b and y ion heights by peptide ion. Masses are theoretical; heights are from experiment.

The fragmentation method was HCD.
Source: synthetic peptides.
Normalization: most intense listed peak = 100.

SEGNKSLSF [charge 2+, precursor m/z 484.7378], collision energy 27
166.086=62 [y1+]
217.082=55 [b2+]
253.118=53 [y2+]
274.103=3 [b3+]
388.146=3 [b4+]
402.198=3 [b8++]
441.222=1 [y8++]
453.234=2 [y4+]
516.241=5 [b5+]
581.329=7 [y5+]
603.273=9 [b6+]
695.372=6 [y6+]
716.357=28 [b7+]
752.394=100 [y7+]
803.389=28 [b8+]
881.436=3 [y8+]

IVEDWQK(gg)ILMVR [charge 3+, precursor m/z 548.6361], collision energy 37
175.119=33 [y1+]
203.118=3 [y3++]
213.160=24 [b2+]
274.187=16 [y2+]
342.202=2 [b3+]
405.228=52 [y3+]
457.229=4 [b4+]
518.312=100 [y4+]
594.340=4 [y8++]
631.396=76 [y5+]
643.309=3 [b5+]
873.534=65 [y6+]
1001.592=35 [y7+]
1187.672=9 [y8+]
1302.699=8 [y9+]

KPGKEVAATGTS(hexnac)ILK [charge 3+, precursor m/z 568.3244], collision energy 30
147.113=61 [y1+]
226.155=67 [b2+]
260.197=100 [y2+]
283.176=41 [b3+]
320.195=4 [b6++]
355.713=17 [b7++]
373.281=17 [y3+]
391.232=6 [b8++]
411.271=37 [b4+]
441.756=6 [b9++]
470.267=3 [b10++]
520.790=9 [b11++]
540.314=20 [b5+]
582.330=14 [y10++]
639.382=37 [b6+]
663.392=4 [y4+]
710.420=44 [b7+]
722.388=3 [b13++]
764.440=4 [y5+]
781.457=33 [b8+]
787.935=5 [y14++]
821.461=24 [y6+]
882.504=12 [b9+]
922.509=32 [y7+]
939.526=5 [b10+]
993.546=17 [y8+]
1040.573=11 [b11+]

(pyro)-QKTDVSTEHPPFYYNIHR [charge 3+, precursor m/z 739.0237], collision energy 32
175.119=18 [y1+]
240.134=41 [b2+]
312.178=4 [y2+]
341.182=13 [b3+]
425.262=3 [y3+]
433.219=1 [y6++]
456.209=27 [b4+]
505.233=7 [b9++]
506.754=2 [y7++]
539.305=7 [y4+]
553.759=2 [b10++]
555.277=29 [b5+]
603.806=100 [y9++]
642.309=2 [b6+]
672.336=10 [y10++]
702.368=14 [y5+]
743.357=3 [b7+]
787.381=6 [y12++]
830.897=28 [y13++]
865.432=13 [y6+]
872.400=5 [b8+]
880.431=12 [y14++]
937.945=10 [y15++]
988.469=14 [y16++]
1009.458=16 [b9+]
1012.500=10 [y7+]
1109.553=35 [y8+]
1206.605=61 [y9+]
1343.664=3 [y10+]

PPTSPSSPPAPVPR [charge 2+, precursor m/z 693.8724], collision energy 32
175.119=23 [y1+]
195.113=12 [b2+]
272.172=16 [y2+]
296.160=20 [b3+]
367.221=20 [y7++]
371.240=7 [y3+]
383.193=39 [b4+]
410.737=4 [y8++]
468.293=89 [y4+]
502.780=20 [y10++]
539.330=4 [y5+]
546.296=11 [y11++]
567.277=4 [b6+]
636.383=12 [y6+]
645.346=64 [y13++]
654.309=16 [b7+]
733.436=70 [y7+]
820.468=18 [y8+]
907.500=18 [y9+]
919.452=11 [b10+]
1004.552=100 [y10+]
1091.584=43 [y11+]
1115.573=12 [b12+]
1192.632=41 [y12+]
1289.685=32 [y13+]

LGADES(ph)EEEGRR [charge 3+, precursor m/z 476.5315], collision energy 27
171.113=20 [b2+]
175.119=3 [y1+]
194.624=1 [y3++]
242.150=3 [b3+]
259.146=1 [y4++]
323.667=2 [y5++]
357.177=2 [b4+]
388.188=4 [y6++]
388.242=2 [y3+]
471.687=3 [y7++]
517.284=2 [y4+]
536.209=5 [y8++]
593.722=12 [y9++]
629.241=28 [y10++]
646.327=1 [y5+]
657.752=100 [y11++]

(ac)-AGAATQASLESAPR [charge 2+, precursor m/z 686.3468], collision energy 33
171.076=43 [b2+]
175.119=12 [y1+]
242.114=100 [b3+]
272.172=33 [y2+]
313.151=62 [b4+]
343.209=17 [y3+]
414.198=23 [b5+]
430.241=31 [y4+]
530.275=2 [y10++]
542.257=5 [b6+]
559.283=24 [y5+]
613.294=20 [b7+]
672.367=16 [y6+]
759.400=58 [y7+]
813.410=2 [b9+]
830.437=69 [y8+]
958.495=34 [y9+]
1059.543=42 [y10+]
1130.580=17 [y11+]